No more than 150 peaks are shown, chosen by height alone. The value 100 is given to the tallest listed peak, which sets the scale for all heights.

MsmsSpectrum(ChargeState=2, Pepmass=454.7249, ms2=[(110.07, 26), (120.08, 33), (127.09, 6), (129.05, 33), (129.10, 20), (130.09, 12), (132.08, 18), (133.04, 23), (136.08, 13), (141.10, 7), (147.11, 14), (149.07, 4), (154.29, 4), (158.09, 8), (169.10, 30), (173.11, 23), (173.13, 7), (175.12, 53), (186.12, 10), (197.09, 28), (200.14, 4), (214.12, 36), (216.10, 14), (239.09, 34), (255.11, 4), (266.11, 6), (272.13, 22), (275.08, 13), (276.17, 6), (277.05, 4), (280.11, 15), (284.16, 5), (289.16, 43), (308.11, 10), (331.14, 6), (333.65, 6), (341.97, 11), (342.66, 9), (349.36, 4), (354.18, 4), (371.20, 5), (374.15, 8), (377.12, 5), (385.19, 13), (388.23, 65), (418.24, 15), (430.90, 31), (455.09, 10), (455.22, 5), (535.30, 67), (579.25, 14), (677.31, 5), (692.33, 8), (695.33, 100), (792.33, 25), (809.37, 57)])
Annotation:
175.12,y1 +R
289.16,y2 +N
388.23,y3 +V
535.30,y4 +F
695.33,y5 +C[+57.0215]
809.37,y6 +N
214.12,b2 +VN
374.15,b3 +C[+57.0215]
158.09,y1-NH3
272.13,y2-NH3
371.20,y3-NH3
792.33,y6-NH3
197.09,b2-NH3
186.12,a2
275.08,int. NC[+57.0215]
280.11,int. C[+57.0215]F-CO
308.11,int. C[+57.0215]F
120.08,F immonium
133.04,C(cam) immonium
Ranking:
#1 VNC[+57.0215]FVNR (prob. 99%)
Modifications: carbamidomethylation on C3; Chemical formula: C38H61N13O11S; Calculated mass: 907.4334 Da; Mass error: +2.0 ppm; Share of listed intensity explained: 58%; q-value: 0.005; Observed mass: 907.435 Da

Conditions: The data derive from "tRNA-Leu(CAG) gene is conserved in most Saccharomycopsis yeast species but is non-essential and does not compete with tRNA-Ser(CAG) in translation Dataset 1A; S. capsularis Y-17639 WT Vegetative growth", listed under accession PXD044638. The sample analysed here came from Saccharomycopsis capsularis. Sample details: strain: NRRL Y-17639; genotype: wild type; material: cells; medium: YPD agar; time: vegetative growth, 3 days. For digestion, trypsin was used. The measurements were made on Q Exactive. The peak lists were processed by MaxQuant, which moves fragments of known charge to their 1+ m/z.